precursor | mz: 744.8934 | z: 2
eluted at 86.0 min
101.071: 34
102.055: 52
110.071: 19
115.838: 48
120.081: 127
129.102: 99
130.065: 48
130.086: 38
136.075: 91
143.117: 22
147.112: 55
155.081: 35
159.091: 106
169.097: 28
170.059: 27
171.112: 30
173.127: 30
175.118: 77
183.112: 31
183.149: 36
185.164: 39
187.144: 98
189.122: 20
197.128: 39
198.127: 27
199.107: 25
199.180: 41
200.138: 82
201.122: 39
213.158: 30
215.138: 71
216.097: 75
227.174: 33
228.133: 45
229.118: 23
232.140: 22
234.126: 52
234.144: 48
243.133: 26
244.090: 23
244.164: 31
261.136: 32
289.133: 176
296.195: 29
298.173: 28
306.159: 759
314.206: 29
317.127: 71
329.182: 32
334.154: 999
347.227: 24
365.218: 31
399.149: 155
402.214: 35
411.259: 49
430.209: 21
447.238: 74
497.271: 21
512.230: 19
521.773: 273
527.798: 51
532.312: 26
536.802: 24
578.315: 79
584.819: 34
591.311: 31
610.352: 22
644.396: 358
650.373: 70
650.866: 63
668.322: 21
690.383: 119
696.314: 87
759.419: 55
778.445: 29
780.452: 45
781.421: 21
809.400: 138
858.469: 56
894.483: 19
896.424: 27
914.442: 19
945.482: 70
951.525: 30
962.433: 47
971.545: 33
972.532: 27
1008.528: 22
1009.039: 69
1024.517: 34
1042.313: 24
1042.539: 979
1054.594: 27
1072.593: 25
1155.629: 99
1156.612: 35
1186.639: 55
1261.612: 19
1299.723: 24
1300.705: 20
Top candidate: WFIPGEDPSLISK
ID confidence: very strong
Other possibilities: nothing close
Mods: none
Chemical formula: C71H105N15O20
Theoretical neutral mass: 1487.7660 Da
Mass error: +4.2 ppm
Bond coverage: 8 of 12
Taxon: Marchantia polymorpha
Precursor neutral mass: 1487.772 Da
Termini: one end was not made by the enzyme
Residues whose order the peaks leave open: W1-F2, G5-E6, P8-L10
Peaks accounted for: 147.11 y1 | 234.14 y2 | 347.23 y3 | 644.40 y6 | 759.42 y7 | 945.48 y9 | 1042.54 y10 | 521.77 y10++ | 1155.63 y11 | 578.32 y11++ | 334.15 b2 | 447.24 b3 | 129.10 y1-H2O | 130.09 y1-NH3 | 306.16 a2 | 155.08 internal-PG | 173.13 internal-SL-CO | 183.11 internal-SL-H2O | 199.18 internal-LI-CO | 201.12 internal-SL | 227.17 internal-LI | 296.20 internal-SLI-H2O | 298.17 internal-PSL | 314.21 internal-SLI | 399.15 internal-PGED | 411.26 internal-PSLI | 102.06 immonium E | 120.08 immonium F | 159.09 immonium W

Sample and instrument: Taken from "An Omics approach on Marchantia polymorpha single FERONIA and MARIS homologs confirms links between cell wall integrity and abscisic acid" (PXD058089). This sample is of Marchantia polymorpha origin. Experimental condition: run type: fraction series; material: thallus with rhizoids; pooled conditions: Tak-1, Tak-2, Mpfer-1, Mpmri-1; extract: strong cation exchange fractionation; fraction: SCX fraction 7. Proteins were digested with trypsin. Measured on Q Exactive Plus (HCD).